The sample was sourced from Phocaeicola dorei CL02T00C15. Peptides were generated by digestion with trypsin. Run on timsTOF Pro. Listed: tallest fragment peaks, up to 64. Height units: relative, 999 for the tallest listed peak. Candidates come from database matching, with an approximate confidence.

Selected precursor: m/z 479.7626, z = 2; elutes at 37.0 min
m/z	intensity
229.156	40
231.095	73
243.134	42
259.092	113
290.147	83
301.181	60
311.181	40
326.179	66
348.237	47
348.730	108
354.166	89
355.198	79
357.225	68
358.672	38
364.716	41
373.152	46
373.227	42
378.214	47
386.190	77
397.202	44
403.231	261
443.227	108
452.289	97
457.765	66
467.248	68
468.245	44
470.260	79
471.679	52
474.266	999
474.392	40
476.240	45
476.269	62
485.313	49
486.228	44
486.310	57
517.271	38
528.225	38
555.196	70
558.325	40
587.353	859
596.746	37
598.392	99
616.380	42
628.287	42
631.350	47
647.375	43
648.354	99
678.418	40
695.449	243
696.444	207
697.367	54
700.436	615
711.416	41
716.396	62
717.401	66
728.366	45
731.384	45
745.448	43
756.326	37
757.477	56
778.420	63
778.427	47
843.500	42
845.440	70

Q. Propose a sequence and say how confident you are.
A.
* EELLAIDR | 99%

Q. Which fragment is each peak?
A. a2 (231.095), int EL (243.134), b2 (259.092), y2 (290.147), b3-H2O (354.166), y3 (403.231), b4-H2O (467.248), y4 (474.266), y5 (587.353), y6 (700.436)